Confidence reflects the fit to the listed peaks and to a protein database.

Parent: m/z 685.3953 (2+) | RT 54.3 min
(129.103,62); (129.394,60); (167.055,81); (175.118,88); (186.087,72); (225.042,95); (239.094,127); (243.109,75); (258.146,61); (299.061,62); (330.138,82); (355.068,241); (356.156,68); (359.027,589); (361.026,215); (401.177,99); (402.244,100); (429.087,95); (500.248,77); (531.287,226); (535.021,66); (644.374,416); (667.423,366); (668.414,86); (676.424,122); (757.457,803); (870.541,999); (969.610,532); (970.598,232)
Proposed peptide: ASGGQVILLENLR
Certainty: 99%
Alternatives: none found
Share of listed intensity explained: 58%
Backbone bonds with an ion: 7 of 12
Source protein: Phosphoglycerate kinase (AFUA_1G10350, Q4WT69)
Precursor neutral mass: 1368.776 Da
Order not fixed by the main ion series: A1-Q5, N11-L12
Identified fragments: 175.118 is y1 | 402.244 is y3 | 531.287 is y4 | 644.374 is y5 | 757.457 is y6 | 870.541 is y7 | 969.610 is y8 | 401.177 is b5 | 500.248 is b6 | 186.087 is GQ internal | 243.109 is GGQ internal | 330.138 is SGGQ internal

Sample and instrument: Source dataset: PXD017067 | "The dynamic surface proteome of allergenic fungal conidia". The study profiles surface-exposed and secreted proteins of allergenic fungal conidia by trypsin shaving, comparing the Aspergillus fumigatus surface proteome across growth temperatures and germination stages, and extends the comparison to Alternaria alternata, Penicillium rubens and Cladosporium herbarum. The proteins had been digested by trypsin. Spectra were acquired on Q Exactive.